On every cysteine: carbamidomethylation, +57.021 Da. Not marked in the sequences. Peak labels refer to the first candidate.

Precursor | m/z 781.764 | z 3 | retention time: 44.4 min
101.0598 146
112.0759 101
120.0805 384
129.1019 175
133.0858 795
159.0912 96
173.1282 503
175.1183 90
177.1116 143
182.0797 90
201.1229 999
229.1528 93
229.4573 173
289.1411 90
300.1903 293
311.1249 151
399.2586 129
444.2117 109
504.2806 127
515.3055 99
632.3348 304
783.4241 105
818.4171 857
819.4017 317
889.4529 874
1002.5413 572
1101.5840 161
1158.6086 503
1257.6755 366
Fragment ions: 175.1183: y1 +R, 504.2806: y4 +DTL, 632.3348: y5 +Q, 818.4171: y6 +W, 889.4529: y7 +A, 1002.5413: y8 +I, 1101.5840: y9 +V, 1158.6086: y10 +G, 1257.6755: y11 +V, 201.1229: b2 +TV, 300.1903: b3 +V, 399.2586: b4 +V, 173.1282: a2, 159.0912: imm W
Plausible peptides: {"TVVVMLASDAVVGVIAWQDTLR": "confident, 99%"}
Monoisotopic mass: 2342.2668 Da
Share of listed intensity explained: 66%
Backbone bonds with an ion: 12 of 21
Protein's organism: Vibrio cholerae

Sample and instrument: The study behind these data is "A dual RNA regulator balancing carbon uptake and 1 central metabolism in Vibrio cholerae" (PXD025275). Source species: Vibrio cholerae O1 biovar El Tor str. N16961. Experimental condition: material: cell lysate immunoprecipitate; genotype: wild type with SPA-tagged vcdP over-expression plasmid; treatment: anti-FLAG pull-down; medium: LB; time: mid-log phase. Digestion: trypsin. The fragmentation method was HCD, and the measurements were made on Q Exactive Plus.